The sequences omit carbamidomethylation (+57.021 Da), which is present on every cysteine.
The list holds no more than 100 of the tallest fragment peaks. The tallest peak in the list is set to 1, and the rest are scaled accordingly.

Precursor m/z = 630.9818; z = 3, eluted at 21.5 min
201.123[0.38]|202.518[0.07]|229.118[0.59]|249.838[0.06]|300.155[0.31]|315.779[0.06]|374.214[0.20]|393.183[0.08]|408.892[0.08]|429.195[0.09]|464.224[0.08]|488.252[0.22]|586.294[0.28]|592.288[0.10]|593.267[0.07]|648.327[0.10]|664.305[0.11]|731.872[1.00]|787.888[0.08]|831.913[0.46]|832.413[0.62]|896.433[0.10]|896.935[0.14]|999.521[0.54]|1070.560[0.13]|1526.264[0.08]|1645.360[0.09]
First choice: VEAEPASHAPSTKPDQAR
Certainty: very likely, 90%
PTMs: none; Elemental formula: C79H127N25O29; Monoisotopic mass: 1889.9232 Da; Precursor mass error: +0.2 ppm; Organism: Chaetomium thermophilum; Observed mass: 1889.924 Da; Order taken from the database: P5-H8, P10-K13, P14-D15, Q16-R18
Peak identities:
- 201.12: a2
- 229.12: b2
- 300.16: b3
- 374.21: y3
- 429.20: b4
- 464.22: internal PASHA
- 586.29: y5
- 731.87: y14++
- 787.89: y15-NH3++
- 831.91: y16++
- 832.41: y16++ iso1
- 896.43: y17++
- 896.94: y17++ iso1
- 999.52: y9
- 1070.56: y10

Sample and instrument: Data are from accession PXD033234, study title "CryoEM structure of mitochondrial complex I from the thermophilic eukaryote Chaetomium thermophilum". The specimen is from Thermochaetoides thermophila. Conditions of this sample: material: purified mitochondrial complex I. Protease: trypsin. The measurements used Orbitrap Fusion Lumos as the mass spectrometer and HCD for fragmentation.